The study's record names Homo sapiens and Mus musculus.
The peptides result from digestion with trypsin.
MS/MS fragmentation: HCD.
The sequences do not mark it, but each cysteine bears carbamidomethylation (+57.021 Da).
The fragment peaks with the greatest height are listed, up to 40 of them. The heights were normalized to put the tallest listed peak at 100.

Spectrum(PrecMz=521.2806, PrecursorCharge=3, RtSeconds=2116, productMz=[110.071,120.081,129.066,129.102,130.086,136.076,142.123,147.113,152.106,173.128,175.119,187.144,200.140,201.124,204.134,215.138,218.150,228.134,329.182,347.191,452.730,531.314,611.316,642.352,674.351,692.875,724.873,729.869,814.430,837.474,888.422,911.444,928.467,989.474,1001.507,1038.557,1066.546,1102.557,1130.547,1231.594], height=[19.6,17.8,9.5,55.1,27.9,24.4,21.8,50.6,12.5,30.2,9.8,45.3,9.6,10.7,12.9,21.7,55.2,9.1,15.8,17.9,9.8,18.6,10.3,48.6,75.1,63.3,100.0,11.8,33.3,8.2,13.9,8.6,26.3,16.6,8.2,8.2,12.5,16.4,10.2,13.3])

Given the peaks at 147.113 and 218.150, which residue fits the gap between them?
Measured gap 71.037 versus residue mass 71.037: a match to alanine (A).

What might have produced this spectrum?
  LTGM[Oxidation]ERDLVAIEAK - very strong, 99%

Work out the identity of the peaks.
y(1)-H2O at 129.102 | y(1)-NH3 at 130.086 | y(1) at 147.113 | a(2) at 187.144 | y(2)-H2O at 200.140 | y(2)-NH3 at 201.124 | b(2) at 215.138 | y(2) at 218.150 | y(3)-H2O at 329.182 | y(3) at 347.191 | y(5) at 531.314 | y(12)-CH4SO^2 at 642.352 | y(12)^2 at 674.351 | y(13)-CH4SO^2 at 692.875 | y(13)^2 at 724.873 | b(10)-CH4SO at 1038.557 | b(10) at 1102.557

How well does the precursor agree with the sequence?
The theoretical m/z is 521.2800, which gives an error of +1.2 ppm.